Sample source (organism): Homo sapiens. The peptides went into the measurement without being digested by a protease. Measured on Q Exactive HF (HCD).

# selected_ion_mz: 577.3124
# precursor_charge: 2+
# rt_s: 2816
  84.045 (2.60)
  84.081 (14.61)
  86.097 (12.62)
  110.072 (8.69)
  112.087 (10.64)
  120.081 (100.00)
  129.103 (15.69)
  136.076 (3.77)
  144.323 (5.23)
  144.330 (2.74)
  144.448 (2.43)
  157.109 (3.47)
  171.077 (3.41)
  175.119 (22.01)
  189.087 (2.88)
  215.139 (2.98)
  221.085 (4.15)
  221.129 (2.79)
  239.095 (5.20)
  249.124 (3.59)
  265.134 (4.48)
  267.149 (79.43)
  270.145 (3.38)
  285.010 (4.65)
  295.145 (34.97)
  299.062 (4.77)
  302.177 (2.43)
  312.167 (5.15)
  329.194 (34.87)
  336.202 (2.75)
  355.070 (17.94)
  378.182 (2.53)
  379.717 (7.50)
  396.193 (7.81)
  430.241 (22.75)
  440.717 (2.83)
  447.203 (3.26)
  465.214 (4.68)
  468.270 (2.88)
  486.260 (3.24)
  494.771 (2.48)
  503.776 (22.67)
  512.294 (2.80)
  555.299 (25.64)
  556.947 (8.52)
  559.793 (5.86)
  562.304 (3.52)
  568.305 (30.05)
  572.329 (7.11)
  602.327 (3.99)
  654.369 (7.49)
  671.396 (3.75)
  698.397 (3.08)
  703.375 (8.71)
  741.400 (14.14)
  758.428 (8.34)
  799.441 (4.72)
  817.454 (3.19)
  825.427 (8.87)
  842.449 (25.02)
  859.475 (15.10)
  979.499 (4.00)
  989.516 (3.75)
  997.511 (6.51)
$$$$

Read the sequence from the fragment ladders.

Charge 2+ and m/z 577.3124 put the neutral mass of the precursor at 1152.610 Da.

Here is the y series, read from the C-terminus and starting from water plus a proton (19.018):
y1 175.119: +156.101 = R
y3 329.194: +154.075 = a gap that may be G + P (this step gives no order)
y5 572.329: +243.135 = a gap that may be D + K, or R + S (this step gives no order)
y6 671.396: +99.067 = V
y7 758.428: +87.032 = S
y8 859.475: +101.047 = T
What remains between the final y ion and the whole peptide (MH+)? 294.14 = tentatively F + F

From the N-terminus, the b series, with one proton (1.007) as its origin:
b2 295.145: +294.138 = tentatively F + F
b3 396.193: +101.048 = T
b ion 825.427: +429.234 = a stretch that the mass alone does not identify
b ion 979.499: +154.072 = a gap that may be G + P (this step gives no order)
From the last b ion to the whole peptide (MH+ - H2O): 156.11 = R

Result: {294.138}TSV{243.135}{154.072}R, incomplete where a mass is shown.

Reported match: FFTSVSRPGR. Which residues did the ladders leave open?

The gap of 294.138 is FF, calculated 294.137.
The gap of 243.135 is SR, calculated 243.133.
The gap of 154.072 is PG, calculated 154.074.
Whole peptide: calculated 1152.604 Da, measured 1152.610.

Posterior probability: 0.99
Annotated peaks:
| m/z | ion |
|---|---|
| 175.119 | y1 |
| 329.194 | y3 |
| 572.329 | y5 |
| 671.396 | y6 |
| 336.202 | y6++ |
| 758.428 | y7 |
| 379.717 | y7++ |
| 859.475 | y8 |
| 430.241 | y8++ |
| 503.776 | y9++ |
| 295.145 | b2 |
| 396.193 | b3 |
| 825.427 | b7 |
| 979.499 | b9 |
| 157.109 | y1-H2O |
| 312.167 | y3-NH3 |
| 468.270 | y4-NH3 |
| 555.299 | y5-NH3 |
| 654.369 | y6-NH3 |
| 741.400 | y7-NH3 |
| 842.449 | y8-NH3 |
| 989.516 | y9-NH3 |
| 494.771 | y9-H2O++ |
| 378.182 | b3-H2O |
| 465.214 | b4-H2O |
| 267.149 | a2 |
| 568.305 | parent-H2O++ |
| 171.077 | internal TS-H2O |
| 189.087 | internal TS |
| 221.129 | internal FT-CO |
| 249.124 | internal FT |
| 112.087 | imm R-NH3 |
| 120.081 | imm F |